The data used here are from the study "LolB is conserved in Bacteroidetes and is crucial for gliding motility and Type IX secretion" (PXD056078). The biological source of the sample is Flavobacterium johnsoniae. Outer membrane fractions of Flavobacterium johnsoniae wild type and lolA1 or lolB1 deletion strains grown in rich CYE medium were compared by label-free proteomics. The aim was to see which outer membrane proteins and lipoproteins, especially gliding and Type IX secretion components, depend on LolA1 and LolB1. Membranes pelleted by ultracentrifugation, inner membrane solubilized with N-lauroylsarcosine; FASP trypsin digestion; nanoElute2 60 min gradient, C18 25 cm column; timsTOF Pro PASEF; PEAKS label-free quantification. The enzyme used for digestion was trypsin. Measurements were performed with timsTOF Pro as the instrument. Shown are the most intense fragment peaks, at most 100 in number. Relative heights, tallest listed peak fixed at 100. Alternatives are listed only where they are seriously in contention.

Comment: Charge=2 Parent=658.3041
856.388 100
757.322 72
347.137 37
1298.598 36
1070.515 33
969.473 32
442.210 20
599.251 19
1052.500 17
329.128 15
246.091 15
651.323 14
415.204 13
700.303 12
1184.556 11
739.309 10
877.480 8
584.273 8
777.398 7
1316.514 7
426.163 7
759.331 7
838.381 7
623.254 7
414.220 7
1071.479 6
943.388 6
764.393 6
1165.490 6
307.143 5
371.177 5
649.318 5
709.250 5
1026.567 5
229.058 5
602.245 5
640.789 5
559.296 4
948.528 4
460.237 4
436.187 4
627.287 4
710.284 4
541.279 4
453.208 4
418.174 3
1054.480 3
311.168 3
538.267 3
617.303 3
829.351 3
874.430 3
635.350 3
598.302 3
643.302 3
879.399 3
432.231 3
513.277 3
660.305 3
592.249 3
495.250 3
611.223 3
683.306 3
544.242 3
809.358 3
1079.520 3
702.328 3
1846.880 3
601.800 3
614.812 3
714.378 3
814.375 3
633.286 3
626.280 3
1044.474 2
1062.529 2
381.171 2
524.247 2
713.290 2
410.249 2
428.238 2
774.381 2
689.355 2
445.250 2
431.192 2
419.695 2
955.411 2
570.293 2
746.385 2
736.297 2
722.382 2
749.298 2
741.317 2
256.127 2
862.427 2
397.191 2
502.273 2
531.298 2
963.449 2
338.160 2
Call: MNTIVGTYEC(cam)K [0.99]
Modifications: carbamidomethylation on C10
Intensity explained: 58%
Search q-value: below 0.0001
From protein: Transcriptional regulator MraZ (mraZ, A0A1M5FTU9)
Residues: 1-11
Matched peaks:
307.143: y2
436.187: y3
599.251: y4
700.303: y5
757.322: y6
856.388: y7
969.473: y8
1070.515: y9
1184.556: y10
246.091: b2
347.137: b3
559.296: b5
418.174: y3-18
739.309: y6-18
838.381: y7-18
419.695: y7-18^2
1052.500: y9-18
584.273: y10-17^2
329.128: b3-18
442.210: b4-18
541.279: b5-18
598.302: b6-18
862.427: b8-18
531.298: a5